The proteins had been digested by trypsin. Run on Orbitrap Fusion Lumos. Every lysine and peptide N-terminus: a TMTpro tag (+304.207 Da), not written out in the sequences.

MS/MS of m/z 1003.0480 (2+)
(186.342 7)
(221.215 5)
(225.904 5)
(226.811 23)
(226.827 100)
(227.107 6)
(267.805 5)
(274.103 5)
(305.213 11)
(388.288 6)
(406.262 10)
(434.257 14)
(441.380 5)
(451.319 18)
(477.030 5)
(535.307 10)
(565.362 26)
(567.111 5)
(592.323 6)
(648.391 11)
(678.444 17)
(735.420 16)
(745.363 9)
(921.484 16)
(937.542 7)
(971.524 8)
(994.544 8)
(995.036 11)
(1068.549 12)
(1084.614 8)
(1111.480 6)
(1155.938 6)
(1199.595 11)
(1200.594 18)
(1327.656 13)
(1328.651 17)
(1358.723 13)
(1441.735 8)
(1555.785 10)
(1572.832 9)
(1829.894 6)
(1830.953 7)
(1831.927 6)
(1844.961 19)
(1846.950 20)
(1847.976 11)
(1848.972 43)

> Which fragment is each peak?
451.319 y1 +K, 565.362 y2 +N, 678.444 y3 +I, 937.542 y5 +MQ, 1084.614 y6 +F, 434.257 b1 +E, 535.307 b2 +T, 648.391 b3 +L, 735.420 b4 +S, 921.484 b6 +GE, 1068.549 b7 +F, 1199.595 b8 +M, 1327.656 b9 +Q, 406.262 a1, 994.544 p-NH3++, 274.103 int SGE, 305.213 cleaved tag, 995.036 p-NH3++ 13C, 1328.651 b9 13C

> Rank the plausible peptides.
ETLSGEFMQINK - almost certain

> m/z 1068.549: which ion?
m/z 1068.549 is labelled b7, which refers to the first 7 residues (ETLSGEF), charge 1+.

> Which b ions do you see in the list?
b1, b2, b3, b4, b6, b7, b8 and b9.

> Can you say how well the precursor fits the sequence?
Computed m/z 1003.0496, giving -1.6 ppm error.